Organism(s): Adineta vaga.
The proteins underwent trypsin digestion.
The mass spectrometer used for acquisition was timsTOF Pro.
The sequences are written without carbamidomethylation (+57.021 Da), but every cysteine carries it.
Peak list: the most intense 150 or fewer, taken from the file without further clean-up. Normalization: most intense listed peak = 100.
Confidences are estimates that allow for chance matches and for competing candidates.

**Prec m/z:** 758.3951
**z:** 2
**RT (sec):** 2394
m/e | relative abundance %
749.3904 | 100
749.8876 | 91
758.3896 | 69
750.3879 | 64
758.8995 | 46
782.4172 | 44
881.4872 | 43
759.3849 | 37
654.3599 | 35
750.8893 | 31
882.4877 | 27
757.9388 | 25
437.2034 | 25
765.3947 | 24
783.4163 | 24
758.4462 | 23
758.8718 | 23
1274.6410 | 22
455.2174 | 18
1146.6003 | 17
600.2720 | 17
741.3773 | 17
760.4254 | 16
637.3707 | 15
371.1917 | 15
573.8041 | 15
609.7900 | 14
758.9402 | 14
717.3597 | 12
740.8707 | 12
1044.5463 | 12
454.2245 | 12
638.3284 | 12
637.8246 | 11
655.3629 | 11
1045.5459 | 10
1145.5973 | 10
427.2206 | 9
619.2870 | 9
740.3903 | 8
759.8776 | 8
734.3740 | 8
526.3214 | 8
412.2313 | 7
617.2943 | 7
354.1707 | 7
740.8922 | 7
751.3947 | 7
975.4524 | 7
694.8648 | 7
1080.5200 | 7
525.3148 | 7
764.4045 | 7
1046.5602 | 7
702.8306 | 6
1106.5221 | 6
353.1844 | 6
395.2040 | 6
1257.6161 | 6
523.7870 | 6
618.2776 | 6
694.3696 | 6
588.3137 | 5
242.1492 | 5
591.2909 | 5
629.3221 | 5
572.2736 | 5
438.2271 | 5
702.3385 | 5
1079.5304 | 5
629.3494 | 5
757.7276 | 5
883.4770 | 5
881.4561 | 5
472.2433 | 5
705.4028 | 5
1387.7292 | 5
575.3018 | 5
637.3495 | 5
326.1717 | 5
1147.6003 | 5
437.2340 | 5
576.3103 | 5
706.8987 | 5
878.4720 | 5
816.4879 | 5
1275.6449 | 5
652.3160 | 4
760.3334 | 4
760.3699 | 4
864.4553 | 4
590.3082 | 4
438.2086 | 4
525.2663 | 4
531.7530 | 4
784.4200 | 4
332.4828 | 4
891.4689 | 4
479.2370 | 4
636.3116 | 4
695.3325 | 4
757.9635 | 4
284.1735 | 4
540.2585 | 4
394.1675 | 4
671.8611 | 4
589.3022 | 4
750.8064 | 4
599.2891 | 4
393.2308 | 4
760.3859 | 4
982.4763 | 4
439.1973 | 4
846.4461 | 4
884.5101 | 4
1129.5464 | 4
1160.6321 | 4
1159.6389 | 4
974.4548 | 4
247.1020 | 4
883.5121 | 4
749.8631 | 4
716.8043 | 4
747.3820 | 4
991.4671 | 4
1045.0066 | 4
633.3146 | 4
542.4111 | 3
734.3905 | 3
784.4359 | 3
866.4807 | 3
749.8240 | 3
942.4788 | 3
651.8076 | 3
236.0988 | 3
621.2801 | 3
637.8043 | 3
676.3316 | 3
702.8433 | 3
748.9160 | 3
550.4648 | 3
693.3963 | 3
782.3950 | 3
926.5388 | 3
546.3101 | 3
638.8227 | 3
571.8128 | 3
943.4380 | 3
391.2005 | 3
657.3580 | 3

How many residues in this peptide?
Residue count: 12.

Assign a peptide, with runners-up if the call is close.
QLETYVQELQHK - 0.99

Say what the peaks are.
284.1735 -> y2, 412.2313 -> y3, 525.3148 -> y4, 654.3599 -> y5, 782.4172 -> y6, 881.4872 -> y7, 1044.5463 -> y8, 1145.5973 -> y9, 1274.6410 -> y10, 637.8246 -> y10(2+), 1387.7292 -> y11, 694.3696 -> y11(2+), 242.1492 -> b2, 371.1917 -> b3, 472.2433 -> b4, 734.3740 -> b6, 991.4671 -> b8, 395.2040 -> y3-17, 764.4045 -> y6-18, 765.3947 -> y6-17, 864.4553 -> y7-17, 1257.6161 -> y10-17, 353.1844 -> b3-18, 354.1707 -> b3-17, 454.2245 -> b4-18, 455.2174 -> b4-17, 617.2943 -> b5-18, 618.2776 -> b5-17, 974.4548 -> b8-17, 676.3316 -> b11-18(2+), 749.3904 -> prec-18(2+), 391.2005 -> internal YVQ, 638.3284 -> y10(2+)+i, 655.3629 -> y5+i, 694.8648 -> y11(2+)+i, 749.8876 -> prec-18(2+)+i, 750.3879 -> prec-18(2+)+2i, 750.8893 -> prec-18(2+)+3i, 783.4163 -> y6+i, 784.4200 -> y6+2i, 882.4877 -> y7+i, 1045.5459 -> y8+i, 1275.6449 -> y10+i